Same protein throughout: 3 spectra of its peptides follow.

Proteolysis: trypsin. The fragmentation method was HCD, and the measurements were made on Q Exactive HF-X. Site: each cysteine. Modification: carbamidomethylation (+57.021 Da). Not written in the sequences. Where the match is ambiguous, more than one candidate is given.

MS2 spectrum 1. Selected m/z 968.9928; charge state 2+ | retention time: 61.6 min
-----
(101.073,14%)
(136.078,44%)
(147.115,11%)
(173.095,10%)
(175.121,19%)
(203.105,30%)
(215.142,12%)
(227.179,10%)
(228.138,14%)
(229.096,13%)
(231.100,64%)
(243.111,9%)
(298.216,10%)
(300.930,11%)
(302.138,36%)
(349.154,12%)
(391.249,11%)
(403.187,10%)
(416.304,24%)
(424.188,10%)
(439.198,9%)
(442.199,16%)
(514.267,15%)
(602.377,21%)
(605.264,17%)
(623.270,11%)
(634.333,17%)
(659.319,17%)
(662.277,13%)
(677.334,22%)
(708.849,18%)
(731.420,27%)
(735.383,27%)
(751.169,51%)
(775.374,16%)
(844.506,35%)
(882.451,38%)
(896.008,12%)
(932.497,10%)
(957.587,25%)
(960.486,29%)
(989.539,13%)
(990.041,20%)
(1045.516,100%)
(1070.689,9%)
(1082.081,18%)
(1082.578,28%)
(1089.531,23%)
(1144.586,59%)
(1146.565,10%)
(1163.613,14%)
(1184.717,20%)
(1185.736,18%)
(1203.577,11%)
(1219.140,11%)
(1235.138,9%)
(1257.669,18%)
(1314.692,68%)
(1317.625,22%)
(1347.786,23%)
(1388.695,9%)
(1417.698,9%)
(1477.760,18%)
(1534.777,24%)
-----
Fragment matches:
1045.516: y8
1314.692: y11
231.100: b2
1144.586: y9
136.078: imm(Y)
882.451: y7
302.138: b3
203.105: a2
735.383: y6
1534.777: y13
1477.760: y12
1257.669: y10
634.333: y5
605.264: b6-H2O
442.199: b5-H2O
775.374: b8-H2O
147.115: y1
623.270: b6
173.095: int. AT
403.187: b4
Call: TEATGYGLVYFTNEMLK, 0.90

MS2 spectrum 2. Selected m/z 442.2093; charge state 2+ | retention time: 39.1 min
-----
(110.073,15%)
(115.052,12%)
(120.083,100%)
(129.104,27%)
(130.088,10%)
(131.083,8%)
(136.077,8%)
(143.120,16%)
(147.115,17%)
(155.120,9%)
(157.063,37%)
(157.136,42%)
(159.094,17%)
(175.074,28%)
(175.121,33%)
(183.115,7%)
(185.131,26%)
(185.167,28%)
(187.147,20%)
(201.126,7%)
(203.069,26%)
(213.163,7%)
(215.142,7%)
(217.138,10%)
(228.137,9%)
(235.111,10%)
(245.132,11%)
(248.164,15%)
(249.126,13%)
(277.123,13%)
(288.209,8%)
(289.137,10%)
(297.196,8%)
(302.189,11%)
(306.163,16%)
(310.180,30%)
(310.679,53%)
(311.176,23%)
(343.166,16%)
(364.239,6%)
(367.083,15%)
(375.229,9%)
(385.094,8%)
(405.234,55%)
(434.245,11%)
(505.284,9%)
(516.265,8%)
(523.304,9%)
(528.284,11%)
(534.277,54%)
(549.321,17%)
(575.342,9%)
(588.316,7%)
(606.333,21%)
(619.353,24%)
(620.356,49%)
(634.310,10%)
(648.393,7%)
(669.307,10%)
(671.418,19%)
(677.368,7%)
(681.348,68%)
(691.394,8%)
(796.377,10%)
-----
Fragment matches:
120.083: imm(F)
681.348: y5
405.234: y3
534.277: y4
175.121: y1
175.074: a2
203.069: b2
306.163: y2
796.377: y6
289.137: y2-NH3
516.265: y4-H2O
Call: SDFEVMR, 0.99
Apparently also in the isolation window: LLHGQVATAWTK, charge 3, m/z 442.26; its peaks: y1 147.115, y2 248.164, b3 364.239, y3 434.245, y4 505.284, b5 549.321, y5 606.333, b6 648.393, y6 677.368

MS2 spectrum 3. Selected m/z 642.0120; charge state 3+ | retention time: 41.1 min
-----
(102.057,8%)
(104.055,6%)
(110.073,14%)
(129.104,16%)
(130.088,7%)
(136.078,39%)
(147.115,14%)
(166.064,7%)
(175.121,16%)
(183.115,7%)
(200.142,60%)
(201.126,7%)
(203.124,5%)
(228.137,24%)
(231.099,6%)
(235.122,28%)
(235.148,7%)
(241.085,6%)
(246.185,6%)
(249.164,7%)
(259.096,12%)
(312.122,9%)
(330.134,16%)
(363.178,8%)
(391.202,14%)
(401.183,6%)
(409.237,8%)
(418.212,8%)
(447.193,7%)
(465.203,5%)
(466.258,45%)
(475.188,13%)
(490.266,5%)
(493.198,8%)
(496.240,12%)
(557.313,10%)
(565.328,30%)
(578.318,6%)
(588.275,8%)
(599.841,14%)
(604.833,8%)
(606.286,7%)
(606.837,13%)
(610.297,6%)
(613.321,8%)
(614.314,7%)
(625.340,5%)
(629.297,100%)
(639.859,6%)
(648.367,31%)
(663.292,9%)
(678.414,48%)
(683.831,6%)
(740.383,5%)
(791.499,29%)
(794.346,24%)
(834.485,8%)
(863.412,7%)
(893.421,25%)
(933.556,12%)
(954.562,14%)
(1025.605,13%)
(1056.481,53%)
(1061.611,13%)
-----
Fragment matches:
629.297: b5
648.367: y11^2
129.104: y1-H2O
110.073: imm(H)
147.115: y1
599.841: y10^2
1061.611: y9
933.556: y8
496.240: b8^2
834.485: y7
102.057: imm(E)
863.412: b7
130.088: y1-NH3
201.126: a2
401.183: int. ERD
683.831: b11^2
639.859: y11-NH3^2
246.185: y2
610.297: b10^2
Call: VEERDPHQVEFLQAVK, 0.99
Apparently also in the isolation window: EEAYILVGPHR, charge 2, m/z 642.35; its peaks: y1 175.121, b2 259.096, b3 330.134, y3 409.237, y4 466.258, b4 493.198, y5 565.328, b5 606.286, y6 678.414, y7 791.499, y8 954.562, y9 1025.605

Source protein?
Glutamate dehydrogenase (gdhA, A0AAW9K6Q1, Carnobacterium maltaromaticum).

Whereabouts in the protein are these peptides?
VEERDPHQVEFLQAVK (15-30), SDFEVMR (140-146), TEATGYGLVYFTNEMLK (209-225).

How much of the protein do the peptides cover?
40 out of 448 residues (9%).